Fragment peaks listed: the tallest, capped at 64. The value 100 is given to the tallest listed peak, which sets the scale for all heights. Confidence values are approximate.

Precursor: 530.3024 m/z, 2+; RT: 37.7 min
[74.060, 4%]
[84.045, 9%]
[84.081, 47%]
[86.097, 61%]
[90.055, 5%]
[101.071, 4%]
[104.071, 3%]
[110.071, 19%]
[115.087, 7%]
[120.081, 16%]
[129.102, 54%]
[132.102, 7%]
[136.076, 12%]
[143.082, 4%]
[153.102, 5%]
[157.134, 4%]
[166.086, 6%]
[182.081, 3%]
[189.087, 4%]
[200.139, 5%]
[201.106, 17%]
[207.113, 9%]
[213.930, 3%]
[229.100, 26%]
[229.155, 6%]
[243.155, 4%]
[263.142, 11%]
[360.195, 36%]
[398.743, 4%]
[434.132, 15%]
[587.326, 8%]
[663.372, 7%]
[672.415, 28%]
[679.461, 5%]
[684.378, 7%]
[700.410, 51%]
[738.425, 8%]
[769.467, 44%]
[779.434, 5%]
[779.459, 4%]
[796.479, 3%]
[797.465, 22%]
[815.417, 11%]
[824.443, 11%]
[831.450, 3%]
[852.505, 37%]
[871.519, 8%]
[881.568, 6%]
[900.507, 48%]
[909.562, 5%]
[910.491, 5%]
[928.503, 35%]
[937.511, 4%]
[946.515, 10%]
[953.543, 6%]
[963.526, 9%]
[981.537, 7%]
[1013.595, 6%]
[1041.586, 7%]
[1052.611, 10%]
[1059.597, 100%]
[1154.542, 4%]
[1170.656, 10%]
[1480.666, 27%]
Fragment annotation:
y1 132.10
y2 263.14
y3 360.20
y7 871.52
b2 189.09
b5 587.33
b6 700.41
b7 797.47
b8 928.50
b7-H2O 779.46
b8-H2O 910.49
a6 672.42
a7 769.47
a8 900.51
p 1059.60
imm T 74.06
imm K-NH3 84.08
imm L/I 86.10
Putative peptide: STKRNIPML - confident
Modifications: none
Calculated monoisotopic mass: 1058.5906 Da
Share of listed intensity explained: 54%
Cleavages seen: 5 of 8
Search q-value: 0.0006
Observed mass: 1058.590 Da

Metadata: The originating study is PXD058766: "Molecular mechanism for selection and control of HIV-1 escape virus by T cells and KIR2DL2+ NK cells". Species in the dataset: Homo sapiens and Human immunodeficiency virus 1. Sample details: strain: CD4.221-C*12:02; material: B lymphoblastoid cells; treatment: HIV-1 NL4-3 PolV472A infection; genotype: virus Pol V472A mutant; time: 3 days post infection; extract: HLA class I peptides (W6/32 immunoprecipitation); fraction: odd fraction pool. No protease was added before measurement. The data come from Q Exactive HF.